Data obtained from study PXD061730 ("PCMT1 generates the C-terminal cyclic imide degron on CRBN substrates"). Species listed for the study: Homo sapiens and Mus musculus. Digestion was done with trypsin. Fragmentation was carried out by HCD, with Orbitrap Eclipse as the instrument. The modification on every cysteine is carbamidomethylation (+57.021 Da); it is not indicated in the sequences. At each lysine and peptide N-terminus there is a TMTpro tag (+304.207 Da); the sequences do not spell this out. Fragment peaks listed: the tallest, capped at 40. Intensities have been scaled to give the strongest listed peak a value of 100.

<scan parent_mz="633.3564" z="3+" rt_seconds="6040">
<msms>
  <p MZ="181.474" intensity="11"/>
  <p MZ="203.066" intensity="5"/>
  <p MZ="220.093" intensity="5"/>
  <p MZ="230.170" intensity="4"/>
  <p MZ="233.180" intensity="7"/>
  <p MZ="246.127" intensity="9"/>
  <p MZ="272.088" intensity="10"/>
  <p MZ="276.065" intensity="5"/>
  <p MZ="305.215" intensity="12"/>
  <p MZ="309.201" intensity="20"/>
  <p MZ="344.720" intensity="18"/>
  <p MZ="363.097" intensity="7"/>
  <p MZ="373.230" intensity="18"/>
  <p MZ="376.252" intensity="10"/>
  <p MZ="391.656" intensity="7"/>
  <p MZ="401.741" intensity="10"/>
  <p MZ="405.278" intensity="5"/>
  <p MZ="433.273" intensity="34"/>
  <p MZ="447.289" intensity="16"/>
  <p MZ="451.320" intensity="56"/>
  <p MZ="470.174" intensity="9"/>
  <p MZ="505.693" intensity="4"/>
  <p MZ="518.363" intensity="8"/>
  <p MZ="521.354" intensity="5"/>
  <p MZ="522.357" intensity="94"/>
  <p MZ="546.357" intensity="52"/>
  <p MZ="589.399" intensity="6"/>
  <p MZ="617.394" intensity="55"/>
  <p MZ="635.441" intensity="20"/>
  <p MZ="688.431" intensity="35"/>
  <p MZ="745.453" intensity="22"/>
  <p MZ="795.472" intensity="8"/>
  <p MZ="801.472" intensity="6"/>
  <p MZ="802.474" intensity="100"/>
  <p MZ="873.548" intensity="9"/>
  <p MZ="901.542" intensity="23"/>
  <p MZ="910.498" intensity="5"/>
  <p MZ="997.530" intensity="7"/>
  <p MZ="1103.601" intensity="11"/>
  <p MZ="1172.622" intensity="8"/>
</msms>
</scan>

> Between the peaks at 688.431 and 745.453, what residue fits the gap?
With a residue mass of 57.021, glycine (G) matches the gap of 57.022.

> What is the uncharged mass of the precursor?
In daltons, 1897.047, from (m/z − 1.00728) × 3.

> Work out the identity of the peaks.
y1 at 451.320 | y2 at 522.357 | y3 at 635.441 | y4 at 795.472 | y5 at 910.498 | y6 at 997.530 | b1 at 433.273 | b2 at 546.357 | b3 at 617.394 | b4 at 688.431 | b5 at 745.453 | b6 at 802.474 | b7 at 901.542 | b9 at 1103.601 | a1 at 405.278 | a2 at 518.363 | a3 at 589.399 | a7 at 873.548 | int SD at 203.066 | int DC at 276.065 | int SDC at 363.097 | cleaved tag at 305.215

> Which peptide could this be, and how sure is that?
QLAAGGVSDCLAK - 90%

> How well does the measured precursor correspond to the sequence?
Theoretical m/z = 633.3602, thus error = -6.0 ppm.

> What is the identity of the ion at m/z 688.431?
Assignment for m/z 688.431: b4, i.e. the first 4 residues (QLAA), charge 1+.

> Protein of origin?
Plasminogen (Plg, P20918, Mus musculus), residues 40 to 52.

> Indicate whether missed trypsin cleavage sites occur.
No, none.